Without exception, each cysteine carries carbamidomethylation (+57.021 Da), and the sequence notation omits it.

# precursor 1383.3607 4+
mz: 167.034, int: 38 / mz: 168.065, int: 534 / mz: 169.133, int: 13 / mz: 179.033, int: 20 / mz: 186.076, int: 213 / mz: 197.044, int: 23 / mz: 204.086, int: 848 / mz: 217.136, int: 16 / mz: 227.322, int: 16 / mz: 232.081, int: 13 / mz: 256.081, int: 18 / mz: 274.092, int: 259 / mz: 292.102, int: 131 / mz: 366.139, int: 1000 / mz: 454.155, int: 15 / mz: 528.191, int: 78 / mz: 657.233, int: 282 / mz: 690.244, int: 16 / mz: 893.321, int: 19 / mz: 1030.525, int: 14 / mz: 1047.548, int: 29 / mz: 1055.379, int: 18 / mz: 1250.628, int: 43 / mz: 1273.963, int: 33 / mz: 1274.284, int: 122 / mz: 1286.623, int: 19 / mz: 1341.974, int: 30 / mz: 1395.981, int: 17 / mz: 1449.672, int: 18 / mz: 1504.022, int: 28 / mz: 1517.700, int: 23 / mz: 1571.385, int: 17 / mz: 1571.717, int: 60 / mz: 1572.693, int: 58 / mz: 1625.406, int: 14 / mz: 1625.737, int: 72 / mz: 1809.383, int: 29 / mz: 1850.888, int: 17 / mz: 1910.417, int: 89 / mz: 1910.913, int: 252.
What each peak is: none made
Peptide: not identified

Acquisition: The sample: material: plasma. enzyme=trypsin. Ion dissociation was performed by HCD.